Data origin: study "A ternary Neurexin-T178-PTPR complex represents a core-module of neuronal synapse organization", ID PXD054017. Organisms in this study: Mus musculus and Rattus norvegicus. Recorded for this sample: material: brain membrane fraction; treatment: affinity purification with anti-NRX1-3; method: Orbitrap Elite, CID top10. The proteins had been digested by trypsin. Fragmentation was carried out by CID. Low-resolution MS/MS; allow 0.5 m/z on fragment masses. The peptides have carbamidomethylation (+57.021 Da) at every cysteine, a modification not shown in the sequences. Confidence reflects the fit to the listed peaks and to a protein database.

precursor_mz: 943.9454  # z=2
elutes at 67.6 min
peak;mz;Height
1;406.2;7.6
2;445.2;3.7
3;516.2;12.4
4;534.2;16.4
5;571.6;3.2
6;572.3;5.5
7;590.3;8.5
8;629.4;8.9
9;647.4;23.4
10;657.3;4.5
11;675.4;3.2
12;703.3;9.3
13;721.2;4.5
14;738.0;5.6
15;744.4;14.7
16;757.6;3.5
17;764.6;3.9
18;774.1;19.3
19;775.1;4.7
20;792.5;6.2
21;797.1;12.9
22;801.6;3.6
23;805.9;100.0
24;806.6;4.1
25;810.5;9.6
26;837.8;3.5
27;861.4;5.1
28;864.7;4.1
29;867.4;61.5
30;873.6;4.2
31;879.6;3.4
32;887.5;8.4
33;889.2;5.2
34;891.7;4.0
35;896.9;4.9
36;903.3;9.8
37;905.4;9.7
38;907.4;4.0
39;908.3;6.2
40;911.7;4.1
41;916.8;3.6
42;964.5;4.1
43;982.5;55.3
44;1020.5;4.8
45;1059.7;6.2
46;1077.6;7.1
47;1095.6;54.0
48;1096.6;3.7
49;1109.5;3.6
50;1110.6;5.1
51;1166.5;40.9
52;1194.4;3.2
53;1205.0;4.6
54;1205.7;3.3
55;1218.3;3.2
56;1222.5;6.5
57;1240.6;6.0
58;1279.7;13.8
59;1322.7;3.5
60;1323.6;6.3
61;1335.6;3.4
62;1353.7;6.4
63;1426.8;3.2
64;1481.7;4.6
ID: EFPSM[Oxidation]LALDGYIQACR
Confidence: 99%
PTMs: oxidation on M5; Formula: C82H127N21O26S2; Theoretical neutral mass: 1885.8703 Da; Mass error: +3.2 ppm; From protein: Claudin-10 (Cldn10, Q9Z0S6); Location: 65-80
Fragment annotation: 406.2 (y3+), 516.2 (y4-H2O+), 534.2 (y4+), 590.3 (b5-H2O+), 629.4 (y5-H2O+), 647.4 (y5+), 703.3 (b6-H2O+), 721.2 (b6+), 757.6 (y13++), 797.1 (y14-H2O++), 805.9 (y14++), 810.5 (y6+), 867.4 (y7+), 879.6 (y15++), 887.5 (b8-H2O+), 905.4 (b8+), 964.5 (y8-H2O+), 982.5 (y8+), 1020.5 (b9+), 1059.7 (b10-H2O+), 1095.6 (y9+), 1096.6 (y9+ isotope), 1166.5 (y10+), 1222.5 (b11-H2O+), 1240.6 (b11+), 1279.7 (y11+), 1335.6 (b12-H2O+), 1353.7 (b12+), 1426.8 (y12+), 1481.7 (b13+)